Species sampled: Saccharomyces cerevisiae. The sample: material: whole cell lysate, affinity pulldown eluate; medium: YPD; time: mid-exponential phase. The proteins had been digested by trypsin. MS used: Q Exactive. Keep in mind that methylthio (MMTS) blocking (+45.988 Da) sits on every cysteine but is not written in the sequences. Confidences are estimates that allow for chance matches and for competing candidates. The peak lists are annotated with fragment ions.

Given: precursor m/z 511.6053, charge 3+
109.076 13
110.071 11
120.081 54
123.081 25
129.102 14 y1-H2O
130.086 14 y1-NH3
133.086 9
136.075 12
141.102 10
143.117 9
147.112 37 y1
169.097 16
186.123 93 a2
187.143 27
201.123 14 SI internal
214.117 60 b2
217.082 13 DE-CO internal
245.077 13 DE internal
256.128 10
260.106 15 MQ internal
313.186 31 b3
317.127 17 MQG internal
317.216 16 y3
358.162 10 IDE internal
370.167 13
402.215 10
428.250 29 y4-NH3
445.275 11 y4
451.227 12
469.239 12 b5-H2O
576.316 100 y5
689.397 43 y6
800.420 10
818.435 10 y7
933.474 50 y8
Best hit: NVVSSIDEIMQGIK
Reliability: high
Modified residues: none; Monoisotopic mass: 1531.7916 Da; Matched intensity: 71%; Bonds covered: 9 of 13; From protein: N-alpha-acetyltransferase 35, NatC auxiliary subunit (MAK10, Q02197); Taxon: Saccharomyces cerevisiae; Observed mass: 1531.794 Da; Residues the ladder does not order: N1-V2, S4-I6, G12-I13